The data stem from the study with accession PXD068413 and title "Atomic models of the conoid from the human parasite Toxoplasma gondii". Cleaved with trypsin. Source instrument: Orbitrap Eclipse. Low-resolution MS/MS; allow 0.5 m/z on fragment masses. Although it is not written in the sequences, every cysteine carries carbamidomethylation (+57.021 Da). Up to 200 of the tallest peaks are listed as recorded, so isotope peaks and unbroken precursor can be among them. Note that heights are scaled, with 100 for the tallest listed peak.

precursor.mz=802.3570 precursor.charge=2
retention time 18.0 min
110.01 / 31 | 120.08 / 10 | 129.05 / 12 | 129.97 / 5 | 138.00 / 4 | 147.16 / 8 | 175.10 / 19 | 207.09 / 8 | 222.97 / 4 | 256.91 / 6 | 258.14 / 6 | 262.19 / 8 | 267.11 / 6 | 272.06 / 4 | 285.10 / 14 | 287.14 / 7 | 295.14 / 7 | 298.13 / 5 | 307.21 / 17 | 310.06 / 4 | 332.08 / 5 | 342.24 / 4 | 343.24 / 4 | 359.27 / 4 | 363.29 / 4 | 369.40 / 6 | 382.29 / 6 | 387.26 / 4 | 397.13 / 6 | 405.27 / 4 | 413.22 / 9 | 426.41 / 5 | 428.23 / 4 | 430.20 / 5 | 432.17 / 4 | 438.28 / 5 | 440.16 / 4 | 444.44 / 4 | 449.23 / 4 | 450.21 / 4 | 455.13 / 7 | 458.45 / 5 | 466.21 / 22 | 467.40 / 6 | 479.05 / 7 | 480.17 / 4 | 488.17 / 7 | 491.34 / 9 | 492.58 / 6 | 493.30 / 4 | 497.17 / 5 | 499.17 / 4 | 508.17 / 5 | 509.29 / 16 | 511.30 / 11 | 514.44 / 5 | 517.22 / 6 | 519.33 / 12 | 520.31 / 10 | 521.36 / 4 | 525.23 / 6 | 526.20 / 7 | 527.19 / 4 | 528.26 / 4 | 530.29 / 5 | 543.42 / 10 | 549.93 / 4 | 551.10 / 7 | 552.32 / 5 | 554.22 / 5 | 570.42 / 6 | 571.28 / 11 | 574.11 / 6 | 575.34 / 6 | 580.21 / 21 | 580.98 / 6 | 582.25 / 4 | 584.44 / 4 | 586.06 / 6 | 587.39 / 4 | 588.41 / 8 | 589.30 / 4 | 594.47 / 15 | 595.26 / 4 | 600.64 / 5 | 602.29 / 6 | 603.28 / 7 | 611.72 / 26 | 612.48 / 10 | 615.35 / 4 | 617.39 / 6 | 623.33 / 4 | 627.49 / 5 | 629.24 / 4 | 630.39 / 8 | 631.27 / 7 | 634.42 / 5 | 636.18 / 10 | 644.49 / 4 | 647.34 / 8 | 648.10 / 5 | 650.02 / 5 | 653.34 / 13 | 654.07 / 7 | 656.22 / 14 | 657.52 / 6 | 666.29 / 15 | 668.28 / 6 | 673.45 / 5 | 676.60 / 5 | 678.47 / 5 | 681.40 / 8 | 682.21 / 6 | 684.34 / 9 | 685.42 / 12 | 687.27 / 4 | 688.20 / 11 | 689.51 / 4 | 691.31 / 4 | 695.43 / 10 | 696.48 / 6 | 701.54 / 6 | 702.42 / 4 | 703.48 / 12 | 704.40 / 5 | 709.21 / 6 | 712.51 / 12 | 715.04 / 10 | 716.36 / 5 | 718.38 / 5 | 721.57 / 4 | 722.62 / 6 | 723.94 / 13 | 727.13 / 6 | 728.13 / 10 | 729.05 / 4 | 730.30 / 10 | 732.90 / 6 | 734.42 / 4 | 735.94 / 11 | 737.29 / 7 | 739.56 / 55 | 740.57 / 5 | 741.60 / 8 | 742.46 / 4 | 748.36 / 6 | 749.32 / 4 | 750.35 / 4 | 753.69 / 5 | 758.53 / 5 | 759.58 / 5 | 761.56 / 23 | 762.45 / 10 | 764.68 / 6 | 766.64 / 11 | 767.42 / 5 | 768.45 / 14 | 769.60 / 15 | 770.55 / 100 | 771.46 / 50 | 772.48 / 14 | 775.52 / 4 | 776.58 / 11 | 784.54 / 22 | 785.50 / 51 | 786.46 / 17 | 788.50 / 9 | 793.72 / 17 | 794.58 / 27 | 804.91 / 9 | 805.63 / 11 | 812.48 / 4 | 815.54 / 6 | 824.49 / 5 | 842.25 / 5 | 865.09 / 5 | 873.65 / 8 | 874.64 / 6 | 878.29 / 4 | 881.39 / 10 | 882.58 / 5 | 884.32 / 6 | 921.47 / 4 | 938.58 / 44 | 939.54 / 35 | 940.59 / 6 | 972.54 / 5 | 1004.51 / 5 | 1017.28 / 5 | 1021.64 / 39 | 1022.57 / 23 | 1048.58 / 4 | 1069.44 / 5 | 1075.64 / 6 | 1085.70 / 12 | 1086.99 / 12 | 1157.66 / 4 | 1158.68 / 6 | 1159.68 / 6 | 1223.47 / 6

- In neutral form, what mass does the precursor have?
  In daltons, 1602.699, from (m/z − 1.00728) × 2.

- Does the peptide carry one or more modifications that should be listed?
  Yes, specifically oxidation on M5.

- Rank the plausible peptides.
  SFFHM(ox)GGETGAPGHR (confidence 99%)

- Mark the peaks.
  175.10 → y1
466.21 → y4
594.47 → y6
695.43 → y7
824.49 → y8
881.39 → y9
938.58 → y10
1085.70 → y11
543.42 → y11++
685.42 → y13++
382.29 → b3
666.29 → b5
207.09 → a2
491.34 → a4
519.33 → b4 or y5-H2O
110.01 → imm H
120.08 → imm F
467.40 → y4 isotope
696.48 → y7 isotope
882.58 → y9 isotope

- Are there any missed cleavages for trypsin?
  Zero.

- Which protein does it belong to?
  protein-serine/threonine phosphatase (TGME49_270320, A0A125YZH2), residues 111 to 125.